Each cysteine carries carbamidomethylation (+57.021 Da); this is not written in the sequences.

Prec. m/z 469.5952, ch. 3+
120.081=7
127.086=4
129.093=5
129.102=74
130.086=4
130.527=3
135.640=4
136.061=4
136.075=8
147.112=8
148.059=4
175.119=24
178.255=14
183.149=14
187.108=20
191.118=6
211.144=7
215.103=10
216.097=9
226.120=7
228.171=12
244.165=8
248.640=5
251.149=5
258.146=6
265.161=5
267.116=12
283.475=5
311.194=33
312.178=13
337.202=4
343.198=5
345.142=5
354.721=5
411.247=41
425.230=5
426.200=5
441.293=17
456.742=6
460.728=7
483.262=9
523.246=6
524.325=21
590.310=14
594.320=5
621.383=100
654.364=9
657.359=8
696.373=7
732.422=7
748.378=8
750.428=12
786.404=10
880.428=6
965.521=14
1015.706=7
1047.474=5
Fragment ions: 175.12 y1 +R, 312.18 y2 +H, 411.25 y3 +V, 524.33 y4 +L, 621.38 y5 +P, 311.19 y5^2, 750.43 y6 +E, 965.52 y8 +SQ, 483.26 y8^2, 590.31 y10^2 +DV, 654.36 y11^2 +K, 228.17 b2 +VK, 343.20 b3 +D, 657.36 b6 +VSQ, 786.40 b7 +E, 732.42 y6-H2O, 211.14 b2-NH3, 187.11 int(VS), 215.10 int(DV), 216.10 int(SQ), 345.14 int(SQE)
First choice: VKDVSQEPLVHR [almost certain]
Mods: none; Molecular formula: C61H103N19O19; Mass error: -2.8 ppm; Share of listed intensity explained: 56%; Backbone bonds with an ion: 10 of 11; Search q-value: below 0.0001; Precursor neutral mass: 1405.764 Da

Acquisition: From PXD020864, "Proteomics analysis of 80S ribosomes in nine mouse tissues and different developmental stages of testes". The material is from Mus musculus. Sample details: material: liver; time: adult; extract: 80S ribosome (monosome) proteins. The peptides result from digestion with trypsin. The spectra come from Orbitrap Fusion Lumos, and fragmentation was by HCD.